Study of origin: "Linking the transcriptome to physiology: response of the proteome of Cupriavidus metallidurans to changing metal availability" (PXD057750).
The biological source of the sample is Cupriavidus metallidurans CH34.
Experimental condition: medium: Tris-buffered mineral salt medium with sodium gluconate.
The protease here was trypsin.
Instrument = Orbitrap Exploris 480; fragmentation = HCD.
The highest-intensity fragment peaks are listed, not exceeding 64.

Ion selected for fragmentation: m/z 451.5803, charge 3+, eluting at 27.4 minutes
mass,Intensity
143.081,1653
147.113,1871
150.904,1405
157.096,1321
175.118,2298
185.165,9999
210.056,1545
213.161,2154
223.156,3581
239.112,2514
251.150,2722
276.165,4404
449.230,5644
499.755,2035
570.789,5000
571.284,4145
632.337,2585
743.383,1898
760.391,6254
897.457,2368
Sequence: VIAATHQNLETR 0.99
Elemental formula: C57H97N19O19
Calculated mass: 1351.7208 Da
Explained intensity: 72%
Bond coverage: 7 of 11
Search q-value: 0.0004
Protein: DNA-binding transcriptional regulator NtrC (glnG, Q1LLN8)
Position in protein: 281-292
Species: Cupriavidus metallidurans
Annotated peaks: 143.081 = int AA, 175.118 = y_1, 185.165 = a_2, 213.161 = b_2, 239.112 = int TH, 276.165 = y_2, 449.230 = y_7^2, 499.755 = y_8^2, 570.789 = y_10^2, 632.337 = y_5, 760.391 = y_6, 897.457 = y_7